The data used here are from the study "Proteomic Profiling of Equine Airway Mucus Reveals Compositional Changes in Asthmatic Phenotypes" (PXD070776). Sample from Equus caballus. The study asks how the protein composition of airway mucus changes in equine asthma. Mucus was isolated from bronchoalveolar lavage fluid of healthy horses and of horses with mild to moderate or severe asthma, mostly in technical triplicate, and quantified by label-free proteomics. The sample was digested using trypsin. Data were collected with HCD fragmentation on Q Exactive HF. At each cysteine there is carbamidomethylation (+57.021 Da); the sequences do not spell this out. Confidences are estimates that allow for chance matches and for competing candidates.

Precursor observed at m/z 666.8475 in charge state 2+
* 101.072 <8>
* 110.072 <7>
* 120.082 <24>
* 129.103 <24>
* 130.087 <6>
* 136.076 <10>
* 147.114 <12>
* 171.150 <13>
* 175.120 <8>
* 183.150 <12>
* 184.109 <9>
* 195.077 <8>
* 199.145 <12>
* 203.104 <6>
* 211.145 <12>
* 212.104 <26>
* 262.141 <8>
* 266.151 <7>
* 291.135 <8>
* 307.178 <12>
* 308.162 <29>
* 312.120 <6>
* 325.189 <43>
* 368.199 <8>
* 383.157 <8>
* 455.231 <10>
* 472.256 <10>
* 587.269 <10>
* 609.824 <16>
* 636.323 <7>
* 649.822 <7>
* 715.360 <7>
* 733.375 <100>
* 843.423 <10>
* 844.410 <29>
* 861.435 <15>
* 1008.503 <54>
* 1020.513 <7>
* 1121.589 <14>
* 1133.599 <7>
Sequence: NPLFQPSSSLDK (almost certain, 99%)
Modifications: none
Chemical formula: C59H93N15O20
Calculated mass: 1331.6721 Da
Matched intensity: 82%
Backbone bonds with an ion: 8 of 11
Precursor neutral mass: 1331.680 Da
Residues whose order the peaks leave open: S7-L10
Fragment matches: 733.375 (y7), 1008.503 (y9), 325.189 (b3), 308.162 (b3-NH3), 844.410 (y8-NH3), 212.104 (b2), 129.103 (y1-H2O), 120.082 (imm. F), 609.824 (y11²⁺), 861.435 (y8), 1121.589 (y10), 307.178 (b3-H2O), 183.150 (internal PL-CO), 147.114 (y1), 211.145 (internal PL), 472.256 (b4), 843.423 (y8-H2O), 455.231 (b4-NH3), 587.269 (internal PSSSLD), 184.109 (a2), 195.077 (b2-NH3), 101.072 (imm. Q), 262.141 (y2), 715.360 (y7-H2O), 636.323 (y6), 130.087 (y1-NH3)